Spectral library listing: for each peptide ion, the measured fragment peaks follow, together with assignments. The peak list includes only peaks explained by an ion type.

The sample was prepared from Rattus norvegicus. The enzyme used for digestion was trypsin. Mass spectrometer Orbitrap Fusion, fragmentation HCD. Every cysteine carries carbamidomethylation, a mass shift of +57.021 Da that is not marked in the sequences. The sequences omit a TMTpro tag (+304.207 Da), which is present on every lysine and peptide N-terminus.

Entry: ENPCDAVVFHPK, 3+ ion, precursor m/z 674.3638
m/z: 120.081 | h: 95 | assignment: F immonium
m/z: 235.119 | h: 42 | assignment: int HP
m/z: 257.139 | h: 54 | assignment: int FH-CO
m/z: 285.134 | h: 86 | assignment: int FH
m/z: 305.214 | h: 203 | assignment: whole tag
m/z: 373.117 | h: 215 | assignment: int PCD
m/z: 434.257 | h: 122 | assignment: b1
m/z: 444.154 | h: 62 | assignment: int PCDA
m/z: 451.320 | h: 264 | assignment: y1
m/z: 548.300 | h: 562 | assignment: b2
m/z: 548.373 | h: 999 | assignment: y2
m/z: 920.410 | h: 202 | assignment: b5
m/z: 991.447 | h: 220 | assignment: b6
m/z: 1090.516 | h: 129 | assignment: b7
m/z: 1189.583 | h: 67 | assignment: b8
Confidence in the match: 0.99

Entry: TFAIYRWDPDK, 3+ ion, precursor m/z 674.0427
m/z: 120.081 | h: 162 | assignment: F immonium
m/z: 136.076 | h: 390 | assignment: Y immonium
m/z: 159.092 | h: 191 | assignment: W immonium
m/z: 305.214 | h: 316 | assignment: whole tag
m/z: 406.262 | h: 229 | assignment: b1
m/z: 451.319 | h: 948 | assignment: y1
m/z: 528.811 | h: 125 | assignment: b6 2+
m/z: 553.330 | h: 195 | assignment: b2
m/z: 566.347 | h: 154 | assignment: y2
m/z: 624.367 | h: 586 | assignment: b3
m/z: 663.399 | h: 999 | assignment: y3
m/z: 679.364 | h: 709 | assignment: b8 2+
m/z: 737.451 | h: 317 | assignment: b4
m/z: 1357.722 | h: 116 | assignment: b8
Confidence in the match: 0.99

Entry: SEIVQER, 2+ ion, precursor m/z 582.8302
m/z: 158.092 | h: 274 | assignment: y1-NH3
m/z: 175.119 | h: 999 | assignment: y1
m/z: 228.134 | h: 67 | assignment: int VQ
m/z: 258.108 | h: 75 | assignment: int QE
m/z: 287.135 | h: 80 | assignment: y2-NH3
m/z: 304.161 | h: 97 | assignment: y2
m/z: 305.214 | h: 54 | assignment: whole tag
m/z: 392.246 | h: 128 | assignment: b1
m/z: 415.193 | h: 92 | assignment: y3-NH3
m/z: 432.220 | h: 88 | assignment: y3
m/z: 493.294 | h: 84 | assignment: a2
m/z: 514.263 | h: 62 | assignment: y4-NH3
m/z: 521.289 | h: 548 | assignment: b2
m/z: 531.289 | h: 103 | assignment: y4
m/z: 606.378 | h: 110 | assignment: a3
m/z: 634.373 | h: 593 | assignment: b3
m/z: 644.373 | h: 386 | assignment: y5
m/z: 733.441 | h: 250 | assignment: b4
m/z: 861.499 | h: 74 | assignment: b5
Confidence in the match: 0.99

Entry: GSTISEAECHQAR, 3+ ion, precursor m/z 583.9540
m/z: 158.092 | h: 53 | assignment: y1-NH3
m/z: 175.119 | h: 225 | assignment: y1
m/z: 189.087 | h: 67 | assignment: int ST
m/z: 199.071 | h: 64 | assignment: int SE-H2O
m/z: 201.087 | h: 53 | assignment: int EA
m/z: 217.082 | h: 140 | assignment: int SE
m/z: 246.156 | h: 169 | assignment: y2
m/z: 256.140 | h: 57 | assignment: y4 2+
m/z: 266.125 | h: 73 | assignment: int HQ
m/z: 298.097 | h: 115 | assignment: int CH
m/z: 336.156 | h: 49 | assignment: y5 2+
m/z: 357.188 | h: 72 | assignment: y3-NH3
m/z: 362.236 | h: 151 | assignment: b1
m/z: 374.214 | h: 222 | assignment: y3
m/z: 421.273 | h: 54 | assignment: a2
m/z: 426.155 | h: 65 | assignment: int CHQ
m/z: 431.257 | h: 121 | assignment: b2-H2O
m/z: 449.268 | h: 310 | assignment: b2
m/z: 511.273 | h: 278 | assignment: y4
m/z: 522.321 | h: 198 | assignment: a3
m/z: 532.305 | h: 395 | assignment: b3-H2O
m/z: 550.315 | h: 999 | assignment: b3
m/z: 635.405 | h: 101 | assignment: a4
m/z: 645.388 | h: 62 | assignment: b4-H2O
m/z: 654.277 | h: 52 | assignment: y5-NH3
m/z: 663.399 | h: 241 | assignment: b4
m/z: 671.304 | h: 356 | assignment: y5
m/z: 732.421 | h: 212 | assignment: b5-H2O
m/z: 750.431 | h: 122 | assignment: b5
m/z: 782.335 | h: 52 | assignment: y6-H2O
m/z: 800.347 | h: 228 | assignment: y6
m/z: 871.384 | h: 262 | assignment: y7
m/z: 879.474 | h: 58 | assignment: b6
m/z: 1000.426 | h: 103 | assignment: y8
m/z: 1087.458 | h: 242 | assignment: y9
Confidence in the match: 0.99